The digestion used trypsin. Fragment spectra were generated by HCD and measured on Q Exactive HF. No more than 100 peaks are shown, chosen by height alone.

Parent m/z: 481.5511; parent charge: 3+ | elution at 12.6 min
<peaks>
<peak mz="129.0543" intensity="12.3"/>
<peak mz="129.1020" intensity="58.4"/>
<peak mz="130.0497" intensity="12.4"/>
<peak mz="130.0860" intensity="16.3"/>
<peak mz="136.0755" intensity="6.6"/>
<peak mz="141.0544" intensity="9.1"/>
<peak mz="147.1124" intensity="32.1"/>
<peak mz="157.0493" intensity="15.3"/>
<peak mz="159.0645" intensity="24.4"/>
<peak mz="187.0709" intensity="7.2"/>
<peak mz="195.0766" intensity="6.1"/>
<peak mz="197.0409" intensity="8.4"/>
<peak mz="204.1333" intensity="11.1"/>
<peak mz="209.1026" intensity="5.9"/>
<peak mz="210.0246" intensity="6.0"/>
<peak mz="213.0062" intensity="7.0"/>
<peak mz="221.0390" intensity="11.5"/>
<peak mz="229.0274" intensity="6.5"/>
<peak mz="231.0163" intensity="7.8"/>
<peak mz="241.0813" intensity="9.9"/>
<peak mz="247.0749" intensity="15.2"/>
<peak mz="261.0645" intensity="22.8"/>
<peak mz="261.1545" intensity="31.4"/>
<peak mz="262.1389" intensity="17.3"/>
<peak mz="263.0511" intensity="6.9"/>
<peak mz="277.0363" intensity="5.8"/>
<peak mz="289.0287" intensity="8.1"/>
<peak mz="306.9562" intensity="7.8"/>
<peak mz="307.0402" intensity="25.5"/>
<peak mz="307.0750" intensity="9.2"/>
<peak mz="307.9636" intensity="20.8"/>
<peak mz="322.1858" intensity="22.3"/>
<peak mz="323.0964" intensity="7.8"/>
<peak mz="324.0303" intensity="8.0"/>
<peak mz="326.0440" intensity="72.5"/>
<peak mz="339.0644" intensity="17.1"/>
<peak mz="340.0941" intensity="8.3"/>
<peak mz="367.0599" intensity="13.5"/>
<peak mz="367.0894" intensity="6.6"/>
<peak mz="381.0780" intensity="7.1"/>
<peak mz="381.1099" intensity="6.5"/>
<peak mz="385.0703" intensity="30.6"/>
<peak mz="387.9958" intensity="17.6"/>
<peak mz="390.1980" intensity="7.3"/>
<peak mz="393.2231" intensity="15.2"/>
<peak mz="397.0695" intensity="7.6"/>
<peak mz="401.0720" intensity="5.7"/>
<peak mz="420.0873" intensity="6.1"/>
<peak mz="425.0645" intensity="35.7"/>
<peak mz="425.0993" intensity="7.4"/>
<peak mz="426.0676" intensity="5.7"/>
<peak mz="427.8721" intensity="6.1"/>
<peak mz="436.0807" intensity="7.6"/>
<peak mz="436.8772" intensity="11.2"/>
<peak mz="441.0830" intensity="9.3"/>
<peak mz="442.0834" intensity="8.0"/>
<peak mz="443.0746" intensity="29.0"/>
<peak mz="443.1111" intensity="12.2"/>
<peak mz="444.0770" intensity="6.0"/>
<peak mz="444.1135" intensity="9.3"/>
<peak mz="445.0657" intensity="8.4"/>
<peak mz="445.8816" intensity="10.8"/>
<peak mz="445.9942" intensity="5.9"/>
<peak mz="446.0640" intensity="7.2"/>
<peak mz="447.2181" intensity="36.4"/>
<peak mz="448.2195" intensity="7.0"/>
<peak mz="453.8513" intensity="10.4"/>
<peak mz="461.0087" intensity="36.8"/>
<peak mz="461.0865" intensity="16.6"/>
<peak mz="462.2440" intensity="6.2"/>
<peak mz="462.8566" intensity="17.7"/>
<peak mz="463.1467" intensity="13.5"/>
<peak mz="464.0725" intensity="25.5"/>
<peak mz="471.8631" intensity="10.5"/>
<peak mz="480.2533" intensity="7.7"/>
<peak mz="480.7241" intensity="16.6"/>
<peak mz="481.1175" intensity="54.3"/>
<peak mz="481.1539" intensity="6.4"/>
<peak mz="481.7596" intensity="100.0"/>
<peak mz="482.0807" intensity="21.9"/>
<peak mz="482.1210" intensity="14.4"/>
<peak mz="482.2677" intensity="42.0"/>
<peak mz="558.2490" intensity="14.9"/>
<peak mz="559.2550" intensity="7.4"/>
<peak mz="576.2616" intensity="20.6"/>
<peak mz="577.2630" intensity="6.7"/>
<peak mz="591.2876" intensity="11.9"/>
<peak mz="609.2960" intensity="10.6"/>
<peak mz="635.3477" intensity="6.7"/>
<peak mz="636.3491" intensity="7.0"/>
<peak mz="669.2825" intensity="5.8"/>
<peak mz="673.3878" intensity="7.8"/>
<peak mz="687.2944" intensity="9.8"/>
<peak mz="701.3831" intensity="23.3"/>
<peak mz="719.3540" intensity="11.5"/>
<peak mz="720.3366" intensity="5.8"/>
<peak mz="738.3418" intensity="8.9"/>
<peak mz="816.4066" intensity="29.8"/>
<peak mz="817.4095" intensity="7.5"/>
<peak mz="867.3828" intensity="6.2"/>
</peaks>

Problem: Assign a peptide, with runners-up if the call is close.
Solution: ALHASEEEEGEGGK (99%)

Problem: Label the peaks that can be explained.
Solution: 129.1020 is y1-18; 130.0860 is y1-17; 147.1124 is y1; 204.1333 is y2; 261.1545 is y3; 322.1858 is b3; 390.1980 is y4; 393.2231 is b4; 447.2181 is y5; 448.2195 is y5 isotope; 462.2440 is b5-18; 558.2490 is y6-18; 559.2550 is y6-18 isotope; 576.2616 is y6; 577.2630 is y6 isotope; 591.2876 is b6-18; 609.2960 is b6; 687.2944 is y7-18; 738.3418 is b7; 867.3828 is b8

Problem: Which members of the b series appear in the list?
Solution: b3, b4, b6, b7 and b8.

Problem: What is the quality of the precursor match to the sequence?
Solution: Since the calculated m/z is 481.5513, the error works out to -0.4 ppm.

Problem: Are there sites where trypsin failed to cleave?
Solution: Missed cleavages: none.

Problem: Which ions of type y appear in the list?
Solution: y1, y2, y3, y4, y5 and y6.